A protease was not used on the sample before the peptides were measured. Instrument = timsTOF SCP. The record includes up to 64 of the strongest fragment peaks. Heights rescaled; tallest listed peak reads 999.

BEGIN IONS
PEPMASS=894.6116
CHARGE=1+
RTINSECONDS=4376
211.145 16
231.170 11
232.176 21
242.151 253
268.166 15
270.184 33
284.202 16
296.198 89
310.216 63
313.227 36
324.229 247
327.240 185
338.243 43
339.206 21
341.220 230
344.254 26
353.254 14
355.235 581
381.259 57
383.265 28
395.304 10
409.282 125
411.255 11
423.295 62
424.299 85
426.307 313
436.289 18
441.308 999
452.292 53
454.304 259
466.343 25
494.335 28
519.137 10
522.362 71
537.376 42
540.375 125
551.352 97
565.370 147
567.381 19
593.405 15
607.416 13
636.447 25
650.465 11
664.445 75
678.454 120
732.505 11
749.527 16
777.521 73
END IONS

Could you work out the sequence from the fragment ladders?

The uncharged mass of the precursor at m/z 894.6116 (1+) is 893.604 Da.

y ladder from the C-terminus, baseline water + proton = 19.018:
y2 231.170: +212.152 = a gap, perhaps L/I + V
y3 344.254: +113.084 = L/I
y4 441.308: +97.054 = P
y5 540.375: +99.067 = V
Delta (MH+ - last y): 354.24 = a stretch of undetermined residues

b fragments, read from the N-terminus, starting with one proton (1.007):
b? 242.151: +241.144 = a gap, perhaps L/I + Q
b? 355.235: +113.084 = L/I
b? 454.304: +99.069 = V
b? 551.352: +97.048 = P
b? 664.445: +113.093 = L/I
b? 777.521: +113.076 = L/I
Between the last b ion and the whole peptide (MH+ - H2O): 99.08 = V

Result: (241.144 Da)LVPLLV, incomplete where a mass is shown. Read L as L or I.

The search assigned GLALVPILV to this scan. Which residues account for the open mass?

241.144: GLA, 241.143 by calculation
Total: 893.595 Da calculated, 893.604 Da from the precursor.

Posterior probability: 0.99
Peak labels:
ion	m/z
y4	441.308
b4	355.235
a5	426.307
b5	454.304
b3	242.151
int(PIL)	324.229
a4	327.240
y5	540.375
b6	551.352
b7	664.445
b8	777.521
int(LVP)	310.216
y4-H2O	423.295
y3	344.254
a7	636.447
b5-H2O	436.289
int(PI)	211.145
a8	749.527
int(ALV)	284.202
y2	231.170